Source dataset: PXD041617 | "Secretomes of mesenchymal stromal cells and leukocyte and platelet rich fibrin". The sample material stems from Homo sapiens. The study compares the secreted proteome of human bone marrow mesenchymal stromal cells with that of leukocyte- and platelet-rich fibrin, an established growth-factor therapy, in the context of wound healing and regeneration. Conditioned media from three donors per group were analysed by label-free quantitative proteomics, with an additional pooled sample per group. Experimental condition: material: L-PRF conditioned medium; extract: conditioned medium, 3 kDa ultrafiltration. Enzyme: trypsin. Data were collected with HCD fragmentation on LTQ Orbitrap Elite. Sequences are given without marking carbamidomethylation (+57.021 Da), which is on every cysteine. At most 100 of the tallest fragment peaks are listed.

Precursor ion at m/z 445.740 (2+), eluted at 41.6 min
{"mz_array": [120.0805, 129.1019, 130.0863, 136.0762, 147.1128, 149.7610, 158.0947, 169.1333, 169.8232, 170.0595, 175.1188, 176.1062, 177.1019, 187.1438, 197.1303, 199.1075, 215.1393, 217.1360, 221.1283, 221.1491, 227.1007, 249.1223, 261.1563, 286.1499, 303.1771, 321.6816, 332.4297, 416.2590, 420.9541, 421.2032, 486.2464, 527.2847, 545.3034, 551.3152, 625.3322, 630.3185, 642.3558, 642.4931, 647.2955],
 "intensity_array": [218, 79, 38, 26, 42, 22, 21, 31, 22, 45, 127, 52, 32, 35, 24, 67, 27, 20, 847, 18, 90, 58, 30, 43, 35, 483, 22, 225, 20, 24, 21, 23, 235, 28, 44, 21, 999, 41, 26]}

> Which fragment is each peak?
imm F	120.0805
y1-NH3	158.0947
y1	175.1188
internal PE-CO	199.1075
a2	221.1283
internal PE	227.1007
b2	249.1223
y2-NH3	286.1499
y2	303.1771
y5 2+	321.6816
y3	416.2590
y4	545.3034
y5-NH3	625.3322
y5	642.3558

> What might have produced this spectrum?
1. TFPEIQR (firm, 99%)

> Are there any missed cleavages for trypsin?
None present.

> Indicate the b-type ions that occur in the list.
b2.

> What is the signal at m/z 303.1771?
What appears at m/z 303.1771 is y2, namely the last 2 residues (QR), charge 1+.

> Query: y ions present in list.
y1, y2, y3, y4 and y5.